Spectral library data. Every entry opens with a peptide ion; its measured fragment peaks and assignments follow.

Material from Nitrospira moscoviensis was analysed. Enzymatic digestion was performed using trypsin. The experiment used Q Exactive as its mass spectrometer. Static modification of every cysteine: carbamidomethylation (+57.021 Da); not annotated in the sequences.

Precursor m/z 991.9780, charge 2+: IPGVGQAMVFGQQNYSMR
155.081,40% (PG internal)
172.384,10%
175.118,22% (y1)
177.357,8%
183.148,21% (a2)
211.142,17% (b2)
221.549,16%
226.154,17%
254.148,51% (PGV internal)
257.123,21% (QQ internal)
268.164,42% (b3)
283.175,10%
301.056,14%
311.171,27% (PGVG internal)
328.198,9%
339.238,38%
355.284,9%
393.190,17% (y3)
439.229,28% (PGVGQ internal)
467.645,10%
493.243,14%
510.267,19% (PGVGQA internal)
565.308,15%
595.356,13%
641.300,22%
642.318,10%
670.295,11% (y5)
738.925,10%
740.378,17%
798.355,18% (y6)
836.250,13%
935.437,33% (y17²⁺)
983.428,70% (y8)
999.260,9%
1040.587,12%
1130.502,100% (y9)
1229.570,77% (y10)
1360.600,47% (y11)
1431.644,61% (y12)
1436.694,11%
1559.697,13% (y13)
1560.733,15%
1599.734,12%
1616.703,57% (y14)
1772.819,24% (y16)
1773.814,35% (y16+i)
1861.513,13%
Probability correct: 99%